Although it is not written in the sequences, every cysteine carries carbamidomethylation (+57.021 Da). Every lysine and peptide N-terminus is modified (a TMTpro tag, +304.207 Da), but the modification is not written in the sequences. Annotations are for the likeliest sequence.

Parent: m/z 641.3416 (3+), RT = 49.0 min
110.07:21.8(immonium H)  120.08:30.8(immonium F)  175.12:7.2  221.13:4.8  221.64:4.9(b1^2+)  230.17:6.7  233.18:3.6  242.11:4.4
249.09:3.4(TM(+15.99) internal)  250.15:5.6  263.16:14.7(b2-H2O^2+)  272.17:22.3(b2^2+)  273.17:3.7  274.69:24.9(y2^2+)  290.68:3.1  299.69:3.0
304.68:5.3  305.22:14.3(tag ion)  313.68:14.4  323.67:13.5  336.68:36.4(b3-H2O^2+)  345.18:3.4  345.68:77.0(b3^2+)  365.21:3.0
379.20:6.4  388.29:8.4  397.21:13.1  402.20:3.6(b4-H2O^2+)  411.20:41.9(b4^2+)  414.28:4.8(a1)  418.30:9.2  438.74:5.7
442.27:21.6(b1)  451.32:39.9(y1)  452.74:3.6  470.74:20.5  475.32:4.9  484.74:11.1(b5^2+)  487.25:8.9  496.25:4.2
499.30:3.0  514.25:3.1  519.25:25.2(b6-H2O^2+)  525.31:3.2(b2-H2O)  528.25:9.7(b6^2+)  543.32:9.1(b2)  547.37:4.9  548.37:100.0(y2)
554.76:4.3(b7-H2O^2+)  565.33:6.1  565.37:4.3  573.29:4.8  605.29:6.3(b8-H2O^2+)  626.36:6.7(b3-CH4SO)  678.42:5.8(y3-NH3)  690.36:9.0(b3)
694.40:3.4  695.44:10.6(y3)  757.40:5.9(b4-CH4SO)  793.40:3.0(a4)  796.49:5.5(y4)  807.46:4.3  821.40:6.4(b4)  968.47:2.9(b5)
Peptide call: HTM(+15.99)MFSATFPK [98%]
Calculated mass: 1921.0087 Da
Precursor error: -3.0 ppm
Bonds covered: 10 of 10
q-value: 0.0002
Observed mass: 1921.003 Da

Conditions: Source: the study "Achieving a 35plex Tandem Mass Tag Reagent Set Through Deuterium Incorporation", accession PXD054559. Species sampled: Homo sapiens. Proteins were subjected to digestion with trypsin. Fragmentation by HCD.